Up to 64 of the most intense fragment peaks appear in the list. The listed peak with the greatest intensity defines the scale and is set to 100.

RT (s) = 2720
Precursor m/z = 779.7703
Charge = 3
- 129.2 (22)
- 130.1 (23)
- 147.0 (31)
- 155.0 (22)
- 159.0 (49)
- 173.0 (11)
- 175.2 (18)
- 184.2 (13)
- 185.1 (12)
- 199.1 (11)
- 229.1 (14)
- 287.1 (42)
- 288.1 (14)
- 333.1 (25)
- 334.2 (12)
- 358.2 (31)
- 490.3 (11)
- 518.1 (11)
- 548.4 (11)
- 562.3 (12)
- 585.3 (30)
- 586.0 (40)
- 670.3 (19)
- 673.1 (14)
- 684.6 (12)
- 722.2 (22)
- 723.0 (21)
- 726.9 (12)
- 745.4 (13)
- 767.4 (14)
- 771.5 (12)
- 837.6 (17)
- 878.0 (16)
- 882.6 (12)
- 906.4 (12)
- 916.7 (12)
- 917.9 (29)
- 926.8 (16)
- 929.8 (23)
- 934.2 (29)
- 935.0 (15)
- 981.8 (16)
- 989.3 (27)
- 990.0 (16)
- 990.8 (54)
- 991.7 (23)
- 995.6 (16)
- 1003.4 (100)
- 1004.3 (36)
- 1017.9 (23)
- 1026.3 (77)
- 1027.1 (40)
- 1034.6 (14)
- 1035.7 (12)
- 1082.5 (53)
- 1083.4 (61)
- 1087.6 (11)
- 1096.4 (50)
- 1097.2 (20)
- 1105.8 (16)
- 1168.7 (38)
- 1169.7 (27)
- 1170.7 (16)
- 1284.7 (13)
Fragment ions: 147.0 is y1 | 333.1 is y2 | 1284.7 is y9 | 934.2 is y14(2+) | 990.8 is y15(2+) | 1026.3 is y16(2+) | 684.6 is y16(3+) | 1082.5 is y17(2+) | 722.2 is y17(3+) | 287.1 is b2 | 358.2 is b3 | 1168.7 is b10 | 929.8 is b15(2+) | 1003.4 is b16(2+) | 1096.4 is b17(2+) | 129.2 is y1-H2O | 130.1 is y1-NH3 | 159.0 is imm(W)
Match: [+42.0106]-MLALISRLLDWFRSLFWK
Chance of being right: 99%
Other possibilities: -
PTMs: acetylation on the N-terminus
Precursor mass error: +1.0 ppm
Bonds covered: 9 of 17
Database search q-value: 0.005
Taxon: Mus musculus

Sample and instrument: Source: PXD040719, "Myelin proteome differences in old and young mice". The biological material was derived from Mus musculus. Protease: trypsin. Note that the data were acquired on Orbitrap Fusion Lumos with HCD fragmentation. Low-resolution MS/MS; allow 0.5 m/z on fragment masses.